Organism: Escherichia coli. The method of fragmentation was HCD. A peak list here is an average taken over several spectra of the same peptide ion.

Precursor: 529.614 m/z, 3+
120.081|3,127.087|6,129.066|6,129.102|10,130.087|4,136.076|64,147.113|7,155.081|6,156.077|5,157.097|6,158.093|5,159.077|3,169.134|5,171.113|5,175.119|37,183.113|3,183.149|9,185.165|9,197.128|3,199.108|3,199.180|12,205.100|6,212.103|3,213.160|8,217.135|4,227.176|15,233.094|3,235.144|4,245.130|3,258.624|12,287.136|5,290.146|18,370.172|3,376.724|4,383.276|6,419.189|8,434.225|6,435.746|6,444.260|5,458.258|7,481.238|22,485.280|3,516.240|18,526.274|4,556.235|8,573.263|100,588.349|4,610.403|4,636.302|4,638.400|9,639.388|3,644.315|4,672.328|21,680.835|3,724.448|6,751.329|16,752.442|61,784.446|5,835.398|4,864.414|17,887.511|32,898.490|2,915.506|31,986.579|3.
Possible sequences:
- IIRPSANYVGPEDR (prob. 0.99)
Protein: 2-methylcitrate synthase (prpC, P31660); Position in protein: 367-380; Species: Escherichia coli; Residues the ladder does not order: P4-A6
Peak assignments: 127.09 int(GP-CO), 129.10 int(VG-CO), 136.08 imm. Y, 155.08 int(GP), 157.10 int(VG), 158.09 y1-NH3, 159.08 int(SA), 175.12 y1, 199.18 a2, 227.18 b2, 258.62 y4²⁺, 287.14 y5²⁺, 290.15 y2, 370.17 int(PSAN), 376.72 b7²⁺, 383.28 b3, 419.19 y3, 458.26 b8²⁺, 516.24 y4, 556.24 y5-NH3, 573.26 y5, 610.40 a6, 638.40 b6, 672.33 y6, 680.84 y12²⁺, 724.45 a7, 752.44 b7, 835.40 y7, 887.51 a8, 915.51 b8